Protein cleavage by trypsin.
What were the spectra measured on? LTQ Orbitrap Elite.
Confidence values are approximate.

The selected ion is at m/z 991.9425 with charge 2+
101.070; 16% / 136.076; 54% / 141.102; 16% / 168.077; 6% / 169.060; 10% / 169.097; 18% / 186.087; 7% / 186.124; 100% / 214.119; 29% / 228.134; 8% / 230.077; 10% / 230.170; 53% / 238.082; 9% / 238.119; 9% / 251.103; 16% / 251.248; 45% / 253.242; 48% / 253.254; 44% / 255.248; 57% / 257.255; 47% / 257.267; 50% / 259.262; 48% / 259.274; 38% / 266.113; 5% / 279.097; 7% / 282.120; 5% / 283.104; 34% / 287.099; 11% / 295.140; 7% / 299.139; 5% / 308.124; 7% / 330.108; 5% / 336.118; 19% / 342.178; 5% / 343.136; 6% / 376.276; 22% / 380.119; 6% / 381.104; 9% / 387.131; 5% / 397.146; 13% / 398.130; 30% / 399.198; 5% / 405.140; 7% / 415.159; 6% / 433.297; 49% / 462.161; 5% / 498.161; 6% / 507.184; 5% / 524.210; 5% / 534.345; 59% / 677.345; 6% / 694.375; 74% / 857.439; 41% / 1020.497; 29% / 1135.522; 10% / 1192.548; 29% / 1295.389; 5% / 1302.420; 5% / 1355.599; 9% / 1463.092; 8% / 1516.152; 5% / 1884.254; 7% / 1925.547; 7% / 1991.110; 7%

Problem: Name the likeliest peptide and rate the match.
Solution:
* NVQGNDYGDYYC[+57.0215]TGK[+229.1629] (prob. 99%)

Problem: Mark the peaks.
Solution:
101.07: imm. Q
136.08: imm. Y
186.12: a2
214.12: b2
230.17: tag ion
287.10: int GND
336.12: int DYG
342.18: b3
376.28: y1
399.20: b4
415.16: int QGND
433.30: y2
534.35: y3
677.35: y4-NH3
694.38: y4
857.44: y5
1020.50: y6
1135.52: y7
1192.55: y8

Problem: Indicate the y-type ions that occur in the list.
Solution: y1, y2, y3, y4, y5, y6, y7 and y8.